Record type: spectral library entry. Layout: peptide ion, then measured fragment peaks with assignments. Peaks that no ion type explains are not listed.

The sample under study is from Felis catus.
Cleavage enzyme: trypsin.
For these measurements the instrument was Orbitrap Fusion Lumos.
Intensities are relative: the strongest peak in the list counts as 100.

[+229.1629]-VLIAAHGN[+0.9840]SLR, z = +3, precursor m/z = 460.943
110.071 100 imm(H)
112.087 3 imm(R-NH3)
158.092 9 y1-NH3
173.128 4 SL-CO internal
175.118 32 y1
181.108 4 AH-CO internal
195.087 5 HG internal
201.122 4 SL internal
209.103 7 AH internal
230.170 33 intact tag
271.176 7 y2-NH3
288.203 5 y2
301.243 8 a1
310.113 3 HGN[+0.9840] internal
329.238 29 b1
342.674 48 y6(2+)
375.234 63 y3
378.193 5 y7(2+)
414.327 5 a2
417.773 5 b6(2+)
442.322 63 b2
472.251 4 y4-H2O
473.233 3 y4-NH3
490.261 18 y4
503.797 4 b8(2+)
527.411 7 a3
530.256 5 y5-NH3
538.307 5 b9-H2O(2+)
547.282 91 y5
555.406 59 b3
598.447 4 a4
626.443 90 b4
669.484 5 a5
684.340 20 y6
697.479 56 b5
755.377 9 y7
826.415 13 y8
Probability correct: 0.99

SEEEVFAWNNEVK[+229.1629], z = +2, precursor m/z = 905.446
102.055 9 imm(E)
120.080 14 imm(F)
159.091 13 imm(W)
189.086 20 a2
217.081 39 b2
230.170 55 intact tag
241.081 17 EE-H2O internal
259.092 33 EE internal
328.112 9 b3-H2O
340.149 11 EEV-H2O internal
346.124 36 b3
358.160 12 EEV internal
376.275 100 y1
457.155 12 b4-H2O
475.167 30 b4
475.343 50 y2
604.389 21 y3
718.427 39 y4
815.448 18 y5-NH3
832.470 72 y5
1001.526 10 y6-NH3
1018.549 86 y6
1072.559 11 y7-NH3
1089.585 61 y7
1219.624 9 y8-NH3
1236.655 56 y8
1335.715 9 y9
Probability correct: 0.99

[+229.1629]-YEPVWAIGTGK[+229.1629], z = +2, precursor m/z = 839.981
136.075 17 imm(Y)
169.133 6 PV-CO internal
197.128 5 PV internal
230.169 100 intact tag
365.238 15 a1
376.275 38 y1
393.233 36 b1
433.297 14 y2
454.243 7 PVWA internal
494.280 28 a2
522.275 69 b2
534.346 14 y3
591.365 59 y4
619.327 10 b3
690.402 13 a4
704.448 28 y5
718.396 27 b4
775.487 30 y6
830.969 10 precursor-H2O(2+)
876.481 10 a5
904.474 25 b5
961.566 29 y7
975.511 31 b6
1145.608 8 b8
1157.684 49 y9
1286.728 9 y10
Probability correct: 0.99